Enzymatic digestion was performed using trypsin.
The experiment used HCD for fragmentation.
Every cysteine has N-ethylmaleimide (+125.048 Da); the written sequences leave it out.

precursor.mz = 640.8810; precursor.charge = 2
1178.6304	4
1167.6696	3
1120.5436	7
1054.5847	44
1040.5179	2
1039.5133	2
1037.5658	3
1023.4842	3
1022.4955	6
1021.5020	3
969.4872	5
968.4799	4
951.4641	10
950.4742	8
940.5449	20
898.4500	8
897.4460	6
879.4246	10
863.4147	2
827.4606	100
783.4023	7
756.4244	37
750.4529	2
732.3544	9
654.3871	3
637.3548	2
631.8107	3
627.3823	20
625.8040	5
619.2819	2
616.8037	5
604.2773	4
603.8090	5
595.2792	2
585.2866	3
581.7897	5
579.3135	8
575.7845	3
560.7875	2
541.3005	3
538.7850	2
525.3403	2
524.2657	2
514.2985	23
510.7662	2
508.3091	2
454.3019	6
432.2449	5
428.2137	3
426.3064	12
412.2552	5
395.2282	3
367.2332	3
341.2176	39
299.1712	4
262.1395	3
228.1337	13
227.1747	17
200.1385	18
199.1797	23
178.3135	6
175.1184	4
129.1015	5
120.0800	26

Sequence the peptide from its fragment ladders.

At charge 2+, a precursor m/z of 640.8810 gives a neutral mass of 1279.747 Da.

y ions in order from the C-terminus, measured from water plus a proton (19.018):
y1 175.1184: +156.1006 = R
y? 514.2985: +339.1801 = a stretch of undetermined residues
y? 627.3823: +113.0838 = L/I
y? 756.4244: +129.0421 = E
y? 827.4606: +71.0362 = A
y? 940.5449: +113.0843 = L/I
y? 1054.5847: +114.0398 = N
y? 1167.6696: +113.0849 = L/I
What remains between the final y ion and the whole peptide (MH+)? 113.09 = L/I

b series, N-terminal end first, starting from the mass of a proton (1.007):
b2 227.1747: +226.1674 = tentatively L/I + L/I
b3 341.2176: +114.0429 = N
b4 454.3019: +113.0843 = L/I
b5 525.3403: +71.0384 = A
b6 654.3871: +129.0468 = E

So far the sequence reads LLNLAEL<339.1801>R, with masses in place of the unread parts. Each L may be isoleucine.

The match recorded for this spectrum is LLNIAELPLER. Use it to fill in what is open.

339.1801: PLE, 339.179 by calculation
Calculated mass 1279.750 Da; observed 1279.747 Da.

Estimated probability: 99%
Interpreted peaks:
- 175.1184: y1
- 514.2985: y4
- 627.3823: y5
- 756.4244: y6
- 827.4606: y7
- 940.5449: y8
- 1054.5847: y9
- 1167.6696: y10
- 227.1747: b2
- 341.2176: b3
- 454.3019: b4
- 525.3403: b5
- 654.3871: b6
- 1037.5658: y9-17
- 508.3091: b5-17
- 637.3548: b6-17
- 199.1797: a2
- 426.3064: a4
- 200.1385: int(LN-28)
- 228.1337: int(LN)
- 299.1712: int(NIA)
- 412.2552: int(LNIA)
- 428.2137: int(NIAE)
Another precursor seems to contribute: KPTEEFFAANGFFGLDK (3+, m/z 639.98): y2 262.1395, y4 432.2449, y5 579.3135, b5 585.2866, b6 732.3544, y7 783.4023, b7 879.4246, y8 897.4460, y9 968.4799, b9 1021.5020, y10 1039.5133